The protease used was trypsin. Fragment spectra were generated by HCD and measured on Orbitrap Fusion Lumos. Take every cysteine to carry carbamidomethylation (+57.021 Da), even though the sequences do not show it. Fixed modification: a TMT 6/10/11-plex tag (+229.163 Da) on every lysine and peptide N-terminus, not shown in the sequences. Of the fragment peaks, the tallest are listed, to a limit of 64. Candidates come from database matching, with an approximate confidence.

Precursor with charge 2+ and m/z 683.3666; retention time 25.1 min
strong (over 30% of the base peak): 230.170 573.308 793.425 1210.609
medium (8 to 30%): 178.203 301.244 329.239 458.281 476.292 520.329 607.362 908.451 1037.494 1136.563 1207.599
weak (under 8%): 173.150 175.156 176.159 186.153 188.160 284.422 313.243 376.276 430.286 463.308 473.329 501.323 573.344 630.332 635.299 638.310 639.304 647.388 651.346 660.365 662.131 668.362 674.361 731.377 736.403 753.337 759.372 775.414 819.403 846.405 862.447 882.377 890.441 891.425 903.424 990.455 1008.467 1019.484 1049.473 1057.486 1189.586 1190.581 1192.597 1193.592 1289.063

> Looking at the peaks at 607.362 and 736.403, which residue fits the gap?
A difference of 129.041 is observed; it matches glutamate (E), residue mass 129.043.

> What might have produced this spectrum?
VEN[+0.9840]GESGSK
Est. probability: 0.99
Close rivals: nothing close

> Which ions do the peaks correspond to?
230.170 -> tag ion | 301.244 -> a1+ | 329.239 -> b1+ | 376.276 -> y1+ | 430.286 -> a2+ | 458.281 -> b2+ | 463.308 -> y2+ | 520.329 -> y3+ | 573.308 -> b3+ | 607.362 -> y4+ | 630.332 -> b4+ | 674.361 -> precursor-H2O++ | 731.377 -> a5+ | 736.403 -> y5+ | 759.372 -> b5+ | 775.414 -> y6-H2O+ | 793.425 -> y6+ | 846.405 -> b6+ | 890.441 -> y7-H2O+ | 891.425 -> y7-NH3+ | 903.424 -> b7+ | 908.451 -> y7+ | 990.455 -> b8+ | 1019.484 -> y8-H2O+ | 1037.494 -> y8+